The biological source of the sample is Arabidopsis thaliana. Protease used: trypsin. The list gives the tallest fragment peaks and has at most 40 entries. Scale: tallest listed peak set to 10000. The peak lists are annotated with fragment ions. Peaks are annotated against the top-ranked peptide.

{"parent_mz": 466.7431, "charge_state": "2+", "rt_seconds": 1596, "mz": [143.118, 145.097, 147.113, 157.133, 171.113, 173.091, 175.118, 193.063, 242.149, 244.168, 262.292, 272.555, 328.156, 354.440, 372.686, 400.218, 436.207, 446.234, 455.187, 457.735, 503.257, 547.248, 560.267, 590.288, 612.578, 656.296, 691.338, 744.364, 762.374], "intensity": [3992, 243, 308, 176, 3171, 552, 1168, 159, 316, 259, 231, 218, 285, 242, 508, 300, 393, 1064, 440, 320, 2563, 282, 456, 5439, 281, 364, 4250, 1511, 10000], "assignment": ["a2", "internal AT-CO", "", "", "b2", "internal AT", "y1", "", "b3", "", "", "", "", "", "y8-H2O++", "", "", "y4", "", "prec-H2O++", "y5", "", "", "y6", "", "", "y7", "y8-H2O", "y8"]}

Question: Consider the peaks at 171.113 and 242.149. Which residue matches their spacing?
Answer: The interval measures 71.036 and matches alanine (A), residue mass 71.037.

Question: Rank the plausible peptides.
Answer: AVATSGPSSR 99%

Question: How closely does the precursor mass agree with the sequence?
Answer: We calculate m/z 466.7434, so the error is -0.7 ppm.